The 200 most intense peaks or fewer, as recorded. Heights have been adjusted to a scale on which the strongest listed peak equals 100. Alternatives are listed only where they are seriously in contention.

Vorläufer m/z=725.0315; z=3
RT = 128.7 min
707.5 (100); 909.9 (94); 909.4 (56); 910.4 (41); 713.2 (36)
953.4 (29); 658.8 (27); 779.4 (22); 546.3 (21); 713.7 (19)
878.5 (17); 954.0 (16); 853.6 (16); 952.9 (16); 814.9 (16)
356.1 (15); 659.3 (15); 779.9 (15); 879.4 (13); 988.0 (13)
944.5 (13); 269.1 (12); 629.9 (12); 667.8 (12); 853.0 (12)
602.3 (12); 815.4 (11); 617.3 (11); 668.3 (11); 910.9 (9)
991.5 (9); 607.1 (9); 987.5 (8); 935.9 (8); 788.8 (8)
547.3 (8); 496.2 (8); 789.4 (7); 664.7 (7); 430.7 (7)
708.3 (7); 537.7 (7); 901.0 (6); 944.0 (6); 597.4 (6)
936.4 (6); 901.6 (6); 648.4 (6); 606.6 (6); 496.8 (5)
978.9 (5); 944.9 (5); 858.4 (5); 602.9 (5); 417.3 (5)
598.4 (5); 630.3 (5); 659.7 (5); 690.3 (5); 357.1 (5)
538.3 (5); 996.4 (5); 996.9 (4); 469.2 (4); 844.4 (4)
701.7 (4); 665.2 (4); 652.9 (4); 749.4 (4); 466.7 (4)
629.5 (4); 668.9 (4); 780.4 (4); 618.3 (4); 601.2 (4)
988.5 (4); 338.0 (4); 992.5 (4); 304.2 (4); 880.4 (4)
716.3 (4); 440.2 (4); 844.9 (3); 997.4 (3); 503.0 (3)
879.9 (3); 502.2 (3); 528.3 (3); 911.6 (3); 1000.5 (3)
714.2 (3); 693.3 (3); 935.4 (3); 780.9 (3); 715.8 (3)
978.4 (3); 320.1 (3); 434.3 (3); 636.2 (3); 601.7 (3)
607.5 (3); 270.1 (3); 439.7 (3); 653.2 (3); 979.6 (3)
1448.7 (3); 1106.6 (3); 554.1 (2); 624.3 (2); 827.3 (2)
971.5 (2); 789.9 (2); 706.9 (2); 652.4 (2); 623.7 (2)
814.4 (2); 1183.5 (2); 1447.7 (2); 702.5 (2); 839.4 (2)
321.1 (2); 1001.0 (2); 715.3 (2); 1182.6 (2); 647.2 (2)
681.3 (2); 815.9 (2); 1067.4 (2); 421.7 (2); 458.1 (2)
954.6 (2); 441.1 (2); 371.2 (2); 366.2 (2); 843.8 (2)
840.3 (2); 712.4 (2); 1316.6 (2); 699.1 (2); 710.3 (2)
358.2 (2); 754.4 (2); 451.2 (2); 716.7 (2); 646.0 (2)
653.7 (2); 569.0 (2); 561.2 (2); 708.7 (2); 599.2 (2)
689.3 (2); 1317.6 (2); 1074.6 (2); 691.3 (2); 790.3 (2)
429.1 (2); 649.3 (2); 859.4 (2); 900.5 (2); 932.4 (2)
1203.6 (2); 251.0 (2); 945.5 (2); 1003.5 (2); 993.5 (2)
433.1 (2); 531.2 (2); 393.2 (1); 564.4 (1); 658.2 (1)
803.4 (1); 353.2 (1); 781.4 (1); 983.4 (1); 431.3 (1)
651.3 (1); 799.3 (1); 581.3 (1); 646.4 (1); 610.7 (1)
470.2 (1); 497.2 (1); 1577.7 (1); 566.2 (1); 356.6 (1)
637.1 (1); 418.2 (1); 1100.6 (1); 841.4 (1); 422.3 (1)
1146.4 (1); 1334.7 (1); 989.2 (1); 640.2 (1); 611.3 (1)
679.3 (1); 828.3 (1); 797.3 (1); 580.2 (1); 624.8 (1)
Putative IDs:
#1 (tmtpro)-ELTTEIDNNIEQISSY, 0.90
PTMs: a TMTpro tag on the N-terminus; Formula: C87[13C]7H150N20[15N]2O36; Theoretical neutral mass: 2172.0759 Da; Precursor mass error: -1.5 ppm; Matched intensity: 26%; From protein: Keratin, type I cytoskeletal 10 (KRT10, P13645); Location: 346-361; Species: Homo sapiens; Order not fixed by the main ion series: L2-T3, S15-Y16
Fragment assignments: y2 = 269.1; y3 = 356.1; b1 = 434.3; y4 = 469.2; y4 13C = 470.2; y5 = 597.4; b3 = 648.4; b3 13C = 649.3; b9-H2O^2 = 658.8; b9^2 = 667.8; b4 = 749.4; b11-H2O^2 = 779.9; y7 = 839.4; b12^2 = 853.0; b5 = 878.5; b13^2 = 909.9; b14-H2O^2 or b14-NH3^2 = 944.5; b14^2 = 952.9; y8 = 953.4; b15-H2O^2 = 987.5; b6 = 991.5; b6 13C = 992.5; y9 = 1067.4; b7 = 1106.6; y10 = 1182.6; b10 = 1447.7; b10 13C = 1448.7

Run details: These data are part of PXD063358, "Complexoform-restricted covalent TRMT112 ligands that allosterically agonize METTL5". This sample is of Homo sapiens origin. Conditions of this sample: strain: Ramos; material: cells; extract: streptavidin enrichment of probe-labelled proteins (protein-directed ABPP); method: TMT multiplex, MS3, Orbitrap; multiplexed conditions: DMSO or competitors FWG-1A, FWG-1B, FWG-2A, FWG-2B (50 µM, 3 h) followed by alkyne probes FWG-3A, FWG-3B, FWG-4A, FWG-4B (10 µM, 1 h); fraction: 04. Cleavage enzyme: trypsin. The peptide ions were fragmented by CID. The fragment scans are low resolution (about ±0.5 m/z).